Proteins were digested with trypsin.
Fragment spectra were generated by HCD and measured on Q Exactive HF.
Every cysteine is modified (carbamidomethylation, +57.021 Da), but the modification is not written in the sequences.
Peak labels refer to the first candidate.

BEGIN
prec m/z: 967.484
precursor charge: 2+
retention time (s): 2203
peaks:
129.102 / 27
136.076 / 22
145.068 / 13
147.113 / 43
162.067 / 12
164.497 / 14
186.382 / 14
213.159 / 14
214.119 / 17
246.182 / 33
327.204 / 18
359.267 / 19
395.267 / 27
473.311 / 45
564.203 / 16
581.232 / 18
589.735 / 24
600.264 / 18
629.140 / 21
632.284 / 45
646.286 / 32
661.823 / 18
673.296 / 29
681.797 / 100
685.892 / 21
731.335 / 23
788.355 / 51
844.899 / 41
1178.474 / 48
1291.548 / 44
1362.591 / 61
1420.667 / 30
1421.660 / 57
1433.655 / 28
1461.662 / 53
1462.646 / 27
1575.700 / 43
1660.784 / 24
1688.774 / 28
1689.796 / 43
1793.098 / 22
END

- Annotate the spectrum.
  * 147.113 = y1 +K
* 246.182 = y2 +V
* 359.267 = y3 +L
* 473.311 = y4 +N
* 685.892 = y12^2
* 564.203 = b5
* 1178.474 = b10
* 589.735 = b10^2
* 1291.548 = b11 +I
* 646.286 = b11^2
* 1362.591 = b12 +A
* 681.797 = b12^2
* 1461.662 = b13 +V
* 731.335 = b13^2
* 1575.700 = b14 +N
* 788.355 = b14^2
* 1688.774 = b15 +L
* 844.899 = b15^2
* 129.102 = y1-H2O
* 581.232 = b10-NH3^2
* 673.296 = b12-NH3^2
* 1660.784 = a15
* 213.159 = int(LV)
* 214.119 = int(VN)
* 327.204 = int(VNL)
* 136.076 = imm Y

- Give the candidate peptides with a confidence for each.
  YGNNDDRVDEIAVNLVK
Match probability: 99%
Also possible: none in contention

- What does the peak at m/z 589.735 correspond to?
  It is b10^2 at m/z 589.735: the first 10 residues (YGNNDDRVDE), charge 2+.

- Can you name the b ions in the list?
  b5, b10, b11, b12, b13, b14 and b15.